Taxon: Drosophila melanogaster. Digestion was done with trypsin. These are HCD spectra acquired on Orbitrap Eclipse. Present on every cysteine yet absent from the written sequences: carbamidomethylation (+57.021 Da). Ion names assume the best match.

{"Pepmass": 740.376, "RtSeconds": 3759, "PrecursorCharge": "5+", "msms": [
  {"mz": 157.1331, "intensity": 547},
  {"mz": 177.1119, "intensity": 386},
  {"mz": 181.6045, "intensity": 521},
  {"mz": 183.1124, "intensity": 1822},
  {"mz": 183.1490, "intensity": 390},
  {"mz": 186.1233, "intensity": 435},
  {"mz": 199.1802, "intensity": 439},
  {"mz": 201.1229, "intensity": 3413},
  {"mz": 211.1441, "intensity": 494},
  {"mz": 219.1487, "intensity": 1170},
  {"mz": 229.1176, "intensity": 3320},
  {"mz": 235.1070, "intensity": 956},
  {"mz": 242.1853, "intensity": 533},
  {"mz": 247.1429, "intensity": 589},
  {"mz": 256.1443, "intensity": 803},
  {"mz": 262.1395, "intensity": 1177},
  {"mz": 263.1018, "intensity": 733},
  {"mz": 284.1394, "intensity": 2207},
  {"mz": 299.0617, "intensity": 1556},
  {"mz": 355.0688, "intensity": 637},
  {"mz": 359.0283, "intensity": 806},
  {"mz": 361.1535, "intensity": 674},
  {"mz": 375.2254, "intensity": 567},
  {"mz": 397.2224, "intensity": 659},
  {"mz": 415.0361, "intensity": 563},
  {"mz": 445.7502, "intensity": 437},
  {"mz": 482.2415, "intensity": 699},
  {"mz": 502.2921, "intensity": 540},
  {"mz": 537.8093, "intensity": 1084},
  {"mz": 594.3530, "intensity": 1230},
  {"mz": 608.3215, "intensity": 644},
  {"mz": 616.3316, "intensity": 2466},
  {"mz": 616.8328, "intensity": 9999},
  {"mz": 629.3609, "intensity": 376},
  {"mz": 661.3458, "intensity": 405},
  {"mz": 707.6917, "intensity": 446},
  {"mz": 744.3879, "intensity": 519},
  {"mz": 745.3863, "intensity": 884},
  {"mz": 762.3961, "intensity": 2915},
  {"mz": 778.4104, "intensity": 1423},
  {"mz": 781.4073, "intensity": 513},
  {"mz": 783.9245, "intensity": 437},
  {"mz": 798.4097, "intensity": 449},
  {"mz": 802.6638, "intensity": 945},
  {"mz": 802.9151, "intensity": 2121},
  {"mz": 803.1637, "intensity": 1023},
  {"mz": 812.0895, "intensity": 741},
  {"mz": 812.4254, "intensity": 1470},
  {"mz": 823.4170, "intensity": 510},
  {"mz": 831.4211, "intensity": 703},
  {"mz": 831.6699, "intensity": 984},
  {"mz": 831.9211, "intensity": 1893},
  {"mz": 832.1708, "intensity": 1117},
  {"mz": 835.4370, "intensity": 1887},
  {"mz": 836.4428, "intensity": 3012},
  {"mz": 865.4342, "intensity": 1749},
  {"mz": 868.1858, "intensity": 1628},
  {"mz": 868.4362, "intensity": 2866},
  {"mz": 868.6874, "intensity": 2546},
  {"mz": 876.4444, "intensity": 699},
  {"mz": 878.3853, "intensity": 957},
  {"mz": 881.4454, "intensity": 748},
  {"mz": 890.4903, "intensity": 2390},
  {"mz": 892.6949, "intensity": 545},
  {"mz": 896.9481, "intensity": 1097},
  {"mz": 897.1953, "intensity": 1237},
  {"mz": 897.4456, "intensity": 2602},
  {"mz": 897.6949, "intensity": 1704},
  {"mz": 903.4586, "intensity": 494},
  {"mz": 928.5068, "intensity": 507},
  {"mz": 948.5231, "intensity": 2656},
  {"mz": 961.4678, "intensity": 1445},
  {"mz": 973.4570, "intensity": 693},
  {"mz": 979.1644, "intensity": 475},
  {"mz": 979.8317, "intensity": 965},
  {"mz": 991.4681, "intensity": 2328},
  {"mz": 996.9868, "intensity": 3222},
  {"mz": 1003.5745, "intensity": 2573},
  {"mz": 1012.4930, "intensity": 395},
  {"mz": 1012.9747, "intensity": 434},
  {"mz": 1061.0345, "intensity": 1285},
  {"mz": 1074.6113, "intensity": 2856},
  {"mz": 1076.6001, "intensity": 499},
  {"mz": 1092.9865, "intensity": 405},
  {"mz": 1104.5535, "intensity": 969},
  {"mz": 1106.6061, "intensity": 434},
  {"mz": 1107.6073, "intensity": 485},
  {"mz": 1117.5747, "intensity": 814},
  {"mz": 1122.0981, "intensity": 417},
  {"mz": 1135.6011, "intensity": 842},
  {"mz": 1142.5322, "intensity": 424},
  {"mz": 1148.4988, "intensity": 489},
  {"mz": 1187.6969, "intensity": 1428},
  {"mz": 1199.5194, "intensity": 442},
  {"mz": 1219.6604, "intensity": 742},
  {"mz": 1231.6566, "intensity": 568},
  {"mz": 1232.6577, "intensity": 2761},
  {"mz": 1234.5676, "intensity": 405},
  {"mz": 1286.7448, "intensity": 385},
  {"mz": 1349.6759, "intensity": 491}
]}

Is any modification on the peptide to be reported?
No, none.

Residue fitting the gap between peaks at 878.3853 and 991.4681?
The residue matching the gap of 113.0828 is leucine or isoleucine (L/I), residue mass 113.0841.

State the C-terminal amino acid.
K (lysine).

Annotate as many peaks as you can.
y2 at 262.1395 | y3 at 375.2254 | y6 at 661.3458 | y7 at 762.3961 | y8 at 890.4903 | y8 2+ at 445.7502 | y9 at 1003.5745 | y9 2+ at 502.2921 | y10 at 1074.6113 | y10 2+ at 537.8093 | y11 at 1187.6969 | y11 2+ at 594.3530 | y16 2+ at 881.4454 | y17 2+ at 961.4678 | y18 2+ at 996.9868 | y19 2+ at 1061.0345 | y19 3+ at 707.6917 | y20 2+ at 1117.5747 | y20 3+ at 745.3863 | y21 3+ at 778.4104 | y22 3+ at 812.0895 | y23 3+ at 865.4342 | y26 3+ at 979.1644 | b2 at 229.1176 | b8 at 878.3853 | b9 at 991.4681 | b10 at 1104.5535 | y7-H2O at 744.3879 | b9-H2O at 973.4570 | a2 at 201.1229 | int(CTV) at 361.1535 | y22 3+ M+1 at 812.4254

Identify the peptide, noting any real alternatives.
LDFDSGKDLLCTVLKACGEECVIAIKTNTALDK
Assignment confidence: near certain

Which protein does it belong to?
Eukaryotic translation initiation factor 5A (eEF5, Q9GU68), residues 127 to 159.

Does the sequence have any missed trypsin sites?
Count: 3. Location: after K7, K15 and K26.

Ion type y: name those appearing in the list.
y2, y3, y6, y7, y8, y9, y10, y11, y16, y17, y18, y19, y20, y21, y22, y23 and y26.